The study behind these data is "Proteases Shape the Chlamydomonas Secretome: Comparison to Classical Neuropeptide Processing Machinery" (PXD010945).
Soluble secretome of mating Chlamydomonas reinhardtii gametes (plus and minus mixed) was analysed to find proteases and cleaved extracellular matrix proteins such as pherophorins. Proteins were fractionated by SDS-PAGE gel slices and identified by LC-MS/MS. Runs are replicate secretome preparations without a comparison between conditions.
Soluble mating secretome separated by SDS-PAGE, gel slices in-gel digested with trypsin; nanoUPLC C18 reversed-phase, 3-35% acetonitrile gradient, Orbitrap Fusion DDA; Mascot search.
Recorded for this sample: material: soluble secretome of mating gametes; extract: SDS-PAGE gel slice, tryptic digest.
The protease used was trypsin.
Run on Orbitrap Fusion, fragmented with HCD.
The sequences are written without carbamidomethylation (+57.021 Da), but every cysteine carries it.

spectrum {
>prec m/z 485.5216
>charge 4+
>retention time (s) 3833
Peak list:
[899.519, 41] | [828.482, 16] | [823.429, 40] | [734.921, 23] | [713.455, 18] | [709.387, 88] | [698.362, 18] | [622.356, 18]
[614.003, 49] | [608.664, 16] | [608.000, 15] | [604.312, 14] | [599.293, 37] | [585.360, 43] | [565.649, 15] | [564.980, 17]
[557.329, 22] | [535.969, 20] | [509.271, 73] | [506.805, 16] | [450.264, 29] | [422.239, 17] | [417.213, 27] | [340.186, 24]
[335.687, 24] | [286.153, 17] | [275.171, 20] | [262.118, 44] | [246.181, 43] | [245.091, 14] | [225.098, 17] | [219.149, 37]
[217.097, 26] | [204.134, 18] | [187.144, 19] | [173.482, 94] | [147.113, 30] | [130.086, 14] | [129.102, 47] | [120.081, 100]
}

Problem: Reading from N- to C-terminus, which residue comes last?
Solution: It is lysine (K).

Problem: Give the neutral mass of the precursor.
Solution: Mass (neutral) 1938.057 Da, computed as (m/z − 1.00728) × 4.

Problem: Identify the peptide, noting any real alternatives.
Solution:
1) VFSHGAVQTIADKPIEVK	confident, 99%

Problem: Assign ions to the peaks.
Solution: 120.081 Imm-F; 129.102 y1-H2O; 130.086 y1-NH3; 147.113 y1; 219.149 a2; 225.098 internal-SH; 246.181 y2; 340.186 internal-PIE; 450.264 y8++; 506.805 y9++; 535.969 y15+++; 557.329 y10++; 564.980 y16+++; 585.360 y5; 599.293 b6; 614.003 y17+++; 698.362 b7; 713.455 y6; 734.921 y14++; 828.482 y7; 899.519 y8
Likely also present: FNSISFAGK (2+), giving 204.134 y2; 262.118 b2; 275.171 y3; 422.239 y4; 509.271 y5; 622.356 y6; 709.387 y7; 823.429 y8